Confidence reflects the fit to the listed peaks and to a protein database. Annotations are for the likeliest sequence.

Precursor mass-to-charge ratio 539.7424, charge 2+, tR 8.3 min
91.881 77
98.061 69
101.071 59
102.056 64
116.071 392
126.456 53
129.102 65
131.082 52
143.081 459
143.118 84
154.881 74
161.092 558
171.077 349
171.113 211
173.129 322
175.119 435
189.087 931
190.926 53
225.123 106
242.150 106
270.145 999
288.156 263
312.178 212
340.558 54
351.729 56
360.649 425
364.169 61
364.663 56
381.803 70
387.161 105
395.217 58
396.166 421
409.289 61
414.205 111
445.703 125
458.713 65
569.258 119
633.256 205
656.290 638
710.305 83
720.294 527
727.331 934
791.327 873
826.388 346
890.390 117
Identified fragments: 143.12 is int VA-CO | 161.09 is a2 | 171.08 is b2-H2O | 171.11 is int VA | 175.12 is y1 | 189.09 is b2 | 270.15 is b3-H2O | 288.16 is b3 | 312.18 is y2 | 360.65 is y5++ | 364.17 is y6-CH4SO++ | 387.16 is y6-H2O++ | 395.22 is y3-CH4SO | 396.17 is y6++ | 445.70 is y7++ | 569.26 is y4-CH4SO | 633.26 is y4 | 656.29 is y5-CH4SO | 720.29 is y5 | 727.33 is y6-CH4SO | 791.33 is y6 | 890.39 is y7
Peptide: STVASC[Propionamide]M[Oxidation]HR (prob. 0.99)
Formula: C41H71N15O15S2; Precursor mass error: +0.6 ppm; Intensity explained: 75%; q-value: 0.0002; Protein: Calcium/calmodulin-dependent protein kinase type II subunit alpha (CAMK2A, Q9UQM7); Location: 275-283; Protein's organism: Homo sapiens; Stretches of unproven order: S1-T2, C6-M7

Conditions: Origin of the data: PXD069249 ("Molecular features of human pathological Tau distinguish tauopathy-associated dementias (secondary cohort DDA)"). Sample organism: Homo sapiens. Conditions of this sample: material: brain tissue, Brodmann area 39; extract: sarkosyl-insoluble fraction; clinical group: corticobasal degeneration. Protein digestion was performed with trypsin. MS instrument: Q Exactive HF | fragmentation: HCD.